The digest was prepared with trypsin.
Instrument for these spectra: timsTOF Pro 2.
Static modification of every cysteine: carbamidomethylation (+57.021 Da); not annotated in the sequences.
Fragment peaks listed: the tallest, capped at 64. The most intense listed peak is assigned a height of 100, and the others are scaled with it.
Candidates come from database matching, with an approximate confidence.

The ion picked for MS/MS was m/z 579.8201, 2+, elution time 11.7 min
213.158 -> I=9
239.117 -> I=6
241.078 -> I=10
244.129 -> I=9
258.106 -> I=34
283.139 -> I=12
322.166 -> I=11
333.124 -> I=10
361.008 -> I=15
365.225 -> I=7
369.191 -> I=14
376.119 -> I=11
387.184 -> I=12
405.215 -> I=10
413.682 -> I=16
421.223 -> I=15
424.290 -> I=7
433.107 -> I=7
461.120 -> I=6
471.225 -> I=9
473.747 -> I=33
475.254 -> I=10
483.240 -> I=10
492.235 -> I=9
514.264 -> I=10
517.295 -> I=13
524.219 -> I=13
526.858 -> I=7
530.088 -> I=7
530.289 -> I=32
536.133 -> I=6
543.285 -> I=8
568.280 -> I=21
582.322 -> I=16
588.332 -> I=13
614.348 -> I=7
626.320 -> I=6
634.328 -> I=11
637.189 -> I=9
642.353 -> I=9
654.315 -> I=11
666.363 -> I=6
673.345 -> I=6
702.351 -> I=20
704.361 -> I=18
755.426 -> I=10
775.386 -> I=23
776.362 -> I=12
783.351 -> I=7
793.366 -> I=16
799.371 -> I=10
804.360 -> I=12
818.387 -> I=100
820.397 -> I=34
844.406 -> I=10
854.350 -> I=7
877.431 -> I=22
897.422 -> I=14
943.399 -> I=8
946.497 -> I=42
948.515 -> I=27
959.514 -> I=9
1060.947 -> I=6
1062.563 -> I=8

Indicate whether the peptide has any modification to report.
None.

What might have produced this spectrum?
VLKDDAIQEK
Match probability: 99%
Not ruled out: n/a

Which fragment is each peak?
- 818.387: y7+
- 946.497: y8+
- 473.747: y8++
- 530.289: y9++
- 588.332: y5+
- 517.295: y4+
- 387.184: y3-NH3+
- 755.426: b7+
- 213.158: b2+
- 642.353: b6+
- 614.348: a6+

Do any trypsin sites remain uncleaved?
The missed-cleavage count is 1, with no cut after K3.

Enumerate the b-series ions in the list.
b2, b6 and b7.

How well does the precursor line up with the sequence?
Since the calculated m/z is 579.8219, the error works out to -3.1 ppm.

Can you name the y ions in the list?
y4, y5, y7, y8 and y9.